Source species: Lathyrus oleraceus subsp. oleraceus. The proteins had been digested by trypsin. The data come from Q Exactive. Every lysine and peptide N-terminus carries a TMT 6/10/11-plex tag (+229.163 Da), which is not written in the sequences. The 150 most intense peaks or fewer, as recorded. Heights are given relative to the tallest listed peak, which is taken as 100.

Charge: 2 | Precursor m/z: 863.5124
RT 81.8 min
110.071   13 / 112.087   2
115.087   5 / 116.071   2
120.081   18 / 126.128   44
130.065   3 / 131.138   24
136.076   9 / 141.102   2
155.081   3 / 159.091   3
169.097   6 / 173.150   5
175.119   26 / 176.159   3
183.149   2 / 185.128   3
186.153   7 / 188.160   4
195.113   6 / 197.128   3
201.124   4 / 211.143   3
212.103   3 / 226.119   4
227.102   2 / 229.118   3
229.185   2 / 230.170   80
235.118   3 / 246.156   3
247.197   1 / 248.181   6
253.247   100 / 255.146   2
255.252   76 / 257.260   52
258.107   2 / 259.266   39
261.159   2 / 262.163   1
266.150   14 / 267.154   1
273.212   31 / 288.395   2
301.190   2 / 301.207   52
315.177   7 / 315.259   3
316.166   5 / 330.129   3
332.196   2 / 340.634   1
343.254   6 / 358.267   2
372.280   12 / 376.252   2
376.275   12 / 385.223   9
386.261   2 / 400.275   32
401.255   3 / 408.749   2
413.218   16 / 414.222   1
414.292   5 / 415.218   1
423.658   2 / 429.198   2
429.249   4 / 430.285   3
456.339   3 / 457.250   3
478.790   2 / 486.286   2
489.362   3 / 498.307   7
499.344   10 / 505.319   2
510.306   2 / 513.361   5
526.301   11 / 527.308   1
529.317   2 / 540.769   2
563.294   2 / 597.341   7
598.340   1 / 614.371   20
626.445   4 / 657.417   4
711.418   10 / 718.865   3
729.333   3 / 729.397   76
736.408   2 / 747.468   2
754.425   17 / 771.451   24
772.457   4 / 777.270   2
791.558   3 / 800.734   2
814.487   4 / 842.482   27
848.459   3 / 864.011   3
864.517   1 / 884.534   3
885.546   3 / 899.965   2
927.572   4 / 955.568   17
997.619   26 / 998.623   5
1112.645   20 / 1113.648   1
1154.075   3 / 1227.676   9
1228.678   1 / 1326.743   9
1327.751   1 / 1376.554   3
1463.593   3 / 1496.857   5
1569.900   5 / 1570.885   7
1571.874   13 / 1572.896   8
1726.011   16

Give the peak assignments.
175.119 y1, 246.156 y2, 771.451 y7, 884.534 y8, 997.619 y9, 1112.645 y10, 1227.676 y11, 1326.743 y12, 301.207 b1, 400.275 b2, 499.344 b3, 614.371 b4, 729.397 b5, 842.482 b6, 955.568 b7, 754.425 y7-NH3, 273.212 a1, 372.280 a2, 814.487 a6, 927.572 a7, 1726.011 precursor, 266.150 internal-PPA, 316.166 internal-PAF, 330.129 internal-VDD, 332.196 internal-AFL, 413.218 internal-PPAF, 429.198 internal-VVDD, 429.249 internal-PAFL, 526.301 internal-PPAFL, 597.341 internal-PPAFLA, 112.087 immonium R-NH3, 120.081 immonium F, 230.170 tag ion, 126.128 reporter, 131.138 reporter, 267.154 internal-PPA isotope, 414.222 internal-PPAF isotope, 527.308 internal-PPAFL isotope, 598.340 internal-PPAFLA isotope, 772.457 y7 isotope, 998.623 y9 isotope, 1113.648 y10 isotope, 1228.678 y11 isotope, 1327.751 y12 isotope

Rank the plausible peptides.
{"AVVDDILPPAFLAR": "firm, 99%"}

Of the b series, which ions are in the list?
b1, b2, b3, b4, b5, b6 and b7.